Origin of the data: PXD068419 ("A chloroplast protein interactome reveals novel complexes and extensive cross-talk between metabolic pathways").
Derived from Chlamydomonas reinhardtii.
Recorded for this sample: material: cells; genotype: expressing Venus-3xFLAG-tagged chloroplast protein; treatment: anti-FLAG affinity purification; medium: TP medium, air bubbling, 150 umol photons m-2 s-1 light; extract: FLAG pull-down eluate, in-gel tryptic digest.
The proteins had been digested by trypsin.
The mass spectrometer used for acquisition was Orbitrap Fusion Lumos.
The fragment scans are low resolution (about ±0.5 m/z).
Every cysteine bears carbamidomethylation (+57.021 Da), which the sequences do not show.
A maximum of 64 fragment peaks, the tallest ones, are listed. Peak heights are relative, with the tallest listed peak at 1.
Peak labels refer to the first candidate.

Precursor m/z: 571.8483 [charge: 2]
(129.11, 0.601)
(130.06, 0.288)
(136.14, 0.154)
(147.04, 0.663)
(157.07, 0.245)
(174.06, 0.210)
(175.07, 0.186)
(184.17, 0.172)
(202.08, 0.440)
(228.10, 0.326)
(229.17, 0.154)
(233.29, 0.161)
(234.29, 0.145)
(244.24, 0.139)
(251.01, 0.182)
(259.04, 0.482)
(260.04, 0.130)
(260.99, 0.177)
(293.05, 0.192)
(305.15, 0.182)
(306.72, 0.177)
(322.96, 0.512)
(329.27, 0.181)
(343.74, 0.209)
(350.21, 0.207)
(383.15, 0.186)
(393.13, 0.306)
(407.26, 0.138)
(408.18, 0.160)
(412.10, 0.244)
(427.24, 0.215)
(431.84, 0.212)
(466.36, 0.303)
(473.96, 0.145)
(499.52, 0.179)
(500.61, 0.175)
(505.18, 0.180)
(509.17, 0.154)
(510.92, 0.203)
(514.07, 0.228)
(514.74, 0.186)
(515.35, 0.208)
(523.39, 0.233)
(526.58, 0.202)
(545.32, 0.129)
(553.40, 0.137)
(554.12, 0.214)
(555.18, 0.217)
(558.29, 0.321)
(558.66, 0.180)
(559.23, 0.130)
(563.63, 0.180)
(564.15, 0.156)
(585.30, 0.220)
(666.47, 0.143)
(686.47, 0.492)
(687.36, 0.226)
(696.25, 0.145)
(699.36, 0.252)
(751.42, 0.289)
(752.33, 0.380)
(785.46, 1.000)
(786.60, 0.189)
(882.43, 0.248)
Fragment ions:
- 147.04: y1
- 558.29: y5
- 686.47: y6
- 343.74: y6^2
- 785.46: y7
- 393.13: y7^2
- 514.74: y10^2
- 202.08: b2
- 259.04: b3
- 585.30: b6
- 129.11: y1-H2O
- 174.06: a2
- 687.36: y6+i
- 786.60: y7+i
Interpretation: NSGVVKVQALK
Posterior probability: 65%
Other possibilities: NSGVVKVQAIK (prob. 35%)
Observed mass: 1141.682 Da